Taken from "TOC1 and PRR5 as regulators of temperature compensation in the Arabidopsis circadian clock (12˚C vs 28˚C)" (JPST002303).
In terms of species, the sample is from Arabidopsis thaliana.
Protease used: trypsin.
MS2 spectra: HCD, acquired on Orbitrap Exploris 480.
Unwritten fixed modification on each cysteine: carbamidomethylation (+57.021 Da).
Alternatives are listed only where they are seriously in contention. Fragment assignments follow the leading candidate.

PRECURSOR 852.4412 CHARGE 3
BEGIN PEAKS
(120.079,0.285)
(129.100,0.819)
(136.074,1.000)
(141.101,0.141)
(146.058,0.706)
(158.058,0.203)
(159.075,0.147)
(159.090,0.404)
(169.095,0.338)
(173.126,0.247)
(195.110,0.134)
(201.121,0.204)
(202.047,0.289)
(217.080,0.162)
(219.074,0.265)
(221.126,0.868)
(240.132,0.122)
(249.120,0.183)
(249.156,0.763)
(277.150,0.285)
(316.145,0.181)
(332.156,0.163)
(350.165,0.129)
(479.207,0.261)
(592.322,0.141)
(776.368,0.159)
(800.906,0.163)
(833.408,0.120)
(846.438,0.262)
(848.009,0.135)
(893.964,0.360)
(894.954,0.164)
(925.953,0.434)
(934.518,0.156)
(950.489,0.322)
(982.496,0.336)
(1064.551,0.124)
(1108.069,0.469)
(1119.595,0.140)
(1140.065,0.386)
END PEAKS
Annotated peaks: y7 at 846.438 | y14++ at 776.368 | y17++ +SVL at 925.953 | y18++ +L at 982.496 | y21++ +SDI at 1140.065 | b2 +YL at 277.150 | b4 +SD at 479.207 | y21-CH4SO++ at 1108.069 | a2 at 249.156 | int(LSD) at 316.145 | imm Y at 136.074
Best hit: YLSDILSVLALTM[Oxidation]SADGERESLR [90%]
Mods: oxidation on M13
Calculated mass: 2554.2949 Da
Precursor mass error: +2.7 ppm
Protein's organism: Arabidopsis thaliana
Stretches of unproven order: Y1-L2, S3-D4, S7-L9, A10-D16, G17-R23